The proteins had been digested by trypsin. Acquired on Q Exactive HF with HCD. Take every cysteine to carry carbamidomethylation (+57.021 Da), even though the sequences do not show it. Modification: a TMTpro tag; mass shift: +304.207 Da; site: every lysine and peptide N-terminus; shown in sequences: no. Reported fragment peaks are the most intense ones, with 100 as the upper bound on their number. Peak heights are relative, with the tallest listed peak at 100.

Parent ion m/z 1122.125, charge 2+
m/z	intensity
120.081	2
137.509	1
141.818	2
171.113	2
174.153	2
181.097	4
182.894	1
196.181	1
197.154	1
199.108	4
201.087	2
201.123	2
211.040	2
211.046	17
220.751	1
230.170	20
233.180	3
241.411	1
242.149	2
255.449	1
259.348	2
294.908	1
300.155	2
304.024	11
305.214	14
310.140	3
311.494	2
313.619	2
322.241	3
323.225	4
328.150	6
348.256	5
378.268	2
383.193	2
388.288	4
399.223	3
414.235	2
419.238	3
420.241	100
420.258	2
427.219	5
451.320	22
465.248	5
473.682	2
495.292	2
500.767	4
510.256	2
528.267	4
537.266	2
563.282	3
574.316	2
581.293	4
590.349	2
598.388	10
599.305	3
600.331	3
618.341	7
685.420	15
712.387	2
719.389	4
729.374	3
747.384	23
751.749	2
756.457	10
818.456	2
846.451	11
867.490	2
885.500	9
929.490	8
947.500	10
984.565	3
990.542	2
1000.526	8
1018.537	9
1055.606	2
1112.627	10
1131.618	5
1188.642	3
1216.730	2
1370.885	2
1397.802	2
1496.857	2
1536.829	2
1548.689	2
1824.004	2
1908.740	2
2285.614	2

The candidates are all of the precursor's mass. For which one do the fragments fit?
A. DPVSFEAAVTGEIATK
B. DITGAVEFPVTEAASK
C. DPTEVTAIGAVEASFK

C, sequence DPTEVTAIGAVEASFK. The counts of b and y ions that match are 3 for A, 4 for B and 19 for C.

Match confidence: 99%
Identified fragments: 120.081 is immonium F, 171.113 is int. IG, 181.097 is int. PT-H2O, 199.108 is int. PT, 201.087 is int. EA, 201.123 is int. VT, 242.149 is int. AIG, 300.155 is int. AVE, 305.214 is tag ion, 310.140 is int. PTE-H2O, 328.150 is int. PTE, 420.241 is b1, 427.219 is int. PTEV, 451.320 is y1, 528.267 is int. PTEVT, 590.349 is a3, 598.388 is y2, 599.305 is int. PTEVTA, 600.331 is b3-H2O, 618.341 is b3, 685.420 is y3, 719.389 is a4, 729.374 is b4-H2O, 747.384 is b4, 756.457 is y4, 818.456 is a5, 846.451 is b5, 867.490 is y5-H2O, 885.500 is y5, 929.490 is b6-H2O, 947.500 is b6, 984.565 is y6, 990.542 is a7, 1000.526 is b7-H2O, 1018.537 is b7, 1055.606 is y7, 1112.627 is y8, 1131.618 is b8, 1188.642 is b9, 1397.802 is y11, 1496.857 is y12, 1824.004 is y15